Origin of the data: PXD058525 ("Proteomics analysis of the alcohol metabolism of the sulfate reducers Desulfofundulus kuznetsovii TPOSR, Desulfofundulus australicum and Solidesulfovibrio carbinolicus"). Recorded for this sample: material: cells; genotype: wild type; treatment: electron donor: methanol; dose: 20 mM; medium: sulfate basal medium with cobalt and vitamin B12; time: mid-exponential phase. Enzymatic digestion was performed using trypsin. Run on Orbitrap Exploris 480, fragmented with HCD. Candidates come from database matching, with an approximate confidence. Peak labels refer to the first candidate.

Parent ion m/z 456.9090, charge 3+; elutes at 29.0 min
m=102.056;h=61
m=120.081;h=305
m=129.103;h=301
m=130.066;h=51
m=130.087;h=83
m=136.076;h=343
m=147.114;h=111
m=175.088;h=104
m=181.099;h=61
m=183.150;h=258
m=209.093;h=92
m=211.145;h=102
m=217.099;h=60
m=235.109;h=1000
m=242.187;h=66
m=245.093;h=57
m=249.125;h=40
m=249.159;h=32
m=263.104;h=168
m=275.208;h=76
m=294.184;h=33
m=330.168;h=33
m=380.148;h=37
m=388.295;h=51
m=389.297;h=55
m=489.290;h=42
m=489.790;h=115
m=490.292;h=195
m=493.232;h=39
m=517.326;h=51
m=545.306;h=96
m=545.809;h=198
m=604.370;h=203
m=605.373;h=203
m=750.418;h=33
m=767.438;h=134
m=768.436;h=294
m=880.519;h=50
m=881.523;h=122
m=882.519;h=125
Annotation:
147.114 y1 +K
275.208 y2 +K
388.295 y3 +L
604.370 y5 +SE
767.438 y6 +Y
880.519 y7 +L
489.290 y8^2 +P
263.104 b2 +DF
129.103 y1-18
130.087 y1-17
245.093 b2-18
235.109 a2
183.150 int(PL-28)
211.145 int(PL)
242.187 int(LK)
330.168 int(SEL)
380.148 int(YSE)
493.232 int(LYSE)
102.056 immonium E
120.081 immonium F
136.076 immonium Y
Leading candidate: DFEPLYSELKK (99%)
Modified residues: none; Calculated mass: 1367.6973 Da; Mass error: +5.8 ppm; Protein: YfdX protein (C3Y92_06060, A0A4P6HNT1); Neutral mass: 1367.705 Da; Order not fixed by the main ion series: D1-F2, S7-E8